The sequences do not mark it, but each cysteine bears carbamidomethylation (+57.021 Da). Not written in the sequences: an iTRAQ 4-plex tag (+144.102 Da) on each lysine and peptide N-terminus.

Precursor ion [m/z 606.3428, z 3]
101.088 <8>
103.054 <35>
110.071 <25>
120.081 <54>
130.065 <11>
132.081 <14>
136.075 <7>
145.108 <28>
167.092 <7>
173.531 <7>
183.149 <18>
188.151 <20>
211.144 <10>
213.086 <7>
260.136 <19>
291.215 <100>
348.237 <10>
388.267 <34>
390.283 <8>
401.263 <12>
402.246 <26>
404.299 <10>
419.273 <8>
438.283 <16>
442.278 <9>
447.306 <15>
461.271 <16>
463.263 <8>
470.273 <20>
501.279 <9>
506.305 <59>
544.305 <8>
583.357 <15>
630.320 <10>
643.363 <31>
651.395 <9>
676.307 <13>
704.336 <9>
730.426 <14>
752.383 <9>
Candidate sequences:
#1 DPILFPSFIHSQK (prob. 0.99)
Modified residues: only the fixed ones; Molecular formula: C81[13C]6H133N19[15N]2O21; Theoretical neutral mass: 1816.0127 Da; Explained intensity: 61%; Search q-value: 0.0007; Taxon: Homo sapiens
Peaks accounted for: 110.071 = immonium H | 120.081 = immonium F | 145.108 = cleaved tag | 183.149 = int. PI-CO | 211.144 = int. PI | 260.136 = b1 | 291.215 = y1 | 401.263 = y2-H2O | 402.246 = y2-NH3 | 419.273 = y2 | 442.278 = a3 | 470.273 = b3 | 506.305 = y3 | 544.305 = y8++ | 583.357 = b4 | 643.363 = y4 | 730.426 = b5

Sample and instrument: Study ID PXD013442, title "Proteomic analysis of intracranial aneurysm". The sample was sourced from Homo sapiens. The study examines the proteomic basis of intracranial aneurysm formation, rupture and subsequent cerebral vasospasm. Pooled brain vessel tissue and serum from three patient subgroups with intracranial aneurysm and a control group without cerebrovascular disorder were compared by iTRAQ labelling, with each run holding all four groups. Sample details: material: brain vessel tissue; groups in itraq mix: control and three intracranial aneurysm subgroups (pooled). Proteolysis: trypsin. Instrument and fragmentation method: LTQ Orbitrap, HCD.